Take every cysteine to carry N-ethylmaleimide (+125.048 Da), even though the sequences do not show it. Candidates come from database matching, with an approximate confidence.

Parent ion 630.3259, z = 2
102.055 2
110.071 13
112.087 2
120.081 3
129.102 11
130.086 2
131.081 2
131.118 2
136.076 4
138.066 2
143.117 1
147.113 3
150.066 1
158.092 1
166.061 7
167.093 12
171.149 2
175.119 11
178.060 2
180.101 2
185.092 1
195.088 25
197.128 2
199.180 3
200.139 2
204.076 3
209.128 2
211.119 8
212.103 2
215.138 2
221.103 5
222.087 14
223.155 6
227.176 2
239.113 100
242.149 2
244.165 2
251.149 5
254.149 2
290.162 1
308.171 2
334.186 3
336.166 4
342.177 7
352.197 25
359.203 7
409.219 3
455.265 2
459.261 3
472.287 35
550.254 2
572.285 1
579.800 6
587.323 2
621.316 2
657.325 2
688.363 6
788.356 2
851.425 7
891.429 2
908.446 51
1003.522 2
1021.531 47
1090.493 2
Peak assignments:
- 110.071: imm(H)
- 112.087: imm(R-NH3)
- 136.076: imm(Y)
- 158.092: y1-NH3
- 175.119: y1
- 185.092: PS internal
- 211.119: a2
- 221.103: b2-H2O
- 223.155: HI-CO internal
- 239.113: b2
- 251.149: HI internal
- 308.171: HIG internal
- 334.186: b3-H2O
- 342.177: y3-NH3
- 352.197: b3
- 359.203: y3
- 409.219: b4
- 455.265: y4-NH3
- 472.287: y4
- 572.285: b5
- 579.800: y10 2+
- 621.316: parent-H2O 2+
- 688.363: y6
- 788.356: b7
- 851.425: y7
- 908.446: y8
- 1003.522: y9-H2O
- 1021.531: y9
Leading candidate: THIGYTDLPSR
Confidence: 0.99
Other candidates: n/a
Chemical formula: C55H86N16O18
Error: +5.3 ppm
Intensity explained: 73%
Bonds covered: 8 of 10
Species: Rattus norvegicus
Specificity: one end was not made by the enzyme
Order taken from the database: T6-D7, P9-S10

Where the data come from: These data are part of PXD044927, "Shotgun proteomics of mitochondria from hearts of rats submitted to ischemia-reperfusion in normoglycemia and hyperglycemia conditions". Source species: Rattus norvegicus. Study of how hyperglycemia affects heart sensitivity to ischemia-reperfusion. Isolated rat hearts were perfused ex vivo with normoglycemic or hyperglycemic Krebs-Henseleit buffer and submitted to ischemia-reperfusion, and cardiac mitochondria were analysed by label-free shotgun proteomics. The sample: material: cardiac mitochondria; treatment: ex vivo ischemia-reperfusion; medium: hyperglycemic Krebs-Henseleit buffer. The proteins underwent trypsin digestion. Instrument: Q Exactive HF.